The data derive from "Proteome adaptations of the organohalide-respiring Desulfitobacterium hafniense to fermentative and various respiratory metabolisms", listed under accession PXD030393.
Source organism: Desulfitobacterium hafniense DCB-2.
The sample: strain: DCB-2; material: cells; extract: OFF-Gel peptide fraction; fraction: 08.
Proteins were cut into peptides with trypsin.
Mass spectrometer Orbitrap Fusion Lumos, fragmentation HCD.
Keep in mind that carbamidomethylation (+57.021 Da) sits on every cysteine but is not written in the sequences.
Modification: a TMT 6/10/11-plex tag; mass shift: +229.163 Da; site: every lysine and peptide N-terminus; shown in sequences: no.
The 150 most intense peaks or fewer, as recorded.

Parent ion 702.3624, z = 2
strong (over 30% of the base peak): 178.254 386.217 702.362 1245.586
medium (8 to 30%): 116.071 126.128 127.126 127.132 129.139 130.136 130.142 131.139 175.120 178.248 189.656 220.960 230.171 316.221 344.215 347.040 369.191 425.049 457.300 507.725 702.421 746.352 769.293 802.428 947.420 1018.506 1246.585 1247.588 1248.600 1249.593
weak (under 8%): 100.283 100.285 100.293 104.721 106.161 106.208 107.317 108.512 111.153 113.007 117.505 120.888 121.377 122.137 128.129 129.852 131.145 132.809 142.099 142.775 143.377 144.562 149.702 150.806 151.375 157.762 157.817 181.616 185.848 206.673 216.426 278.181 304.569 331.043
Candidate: NINSGSSEPNR - 99%
Modified residues: only the fixed ones
Precursor mass error: +7.0 ppm
Intensity explained: 42%
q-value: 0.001
Protein: Large ribosomal subunit protein uL11 (rplK, B8G1V0)
Order not shown by the fragments: N3-S4, G5-S6, S7-E8, P9-N10
Peak assignments: 126.128 tag reporter | 127.126 tag reporter | 127.132 tag reporter | 128.129 tag reporter | 129.139 tag reporter | 130.136 tag reporter | 130.142 tag reporter | 131.139 tag reporter | 131.145 tag reporter | 175.120 y1 | 230.171 intact tag | 316.221 a1 | 344.215 b1 | 369.191 y3-NH3 | 386.217 y3 | 457.300 b2 | 702.362 parent++ | 746.352 y7 | 802.428 b6 | 947.420 y9 | 1018.506 b8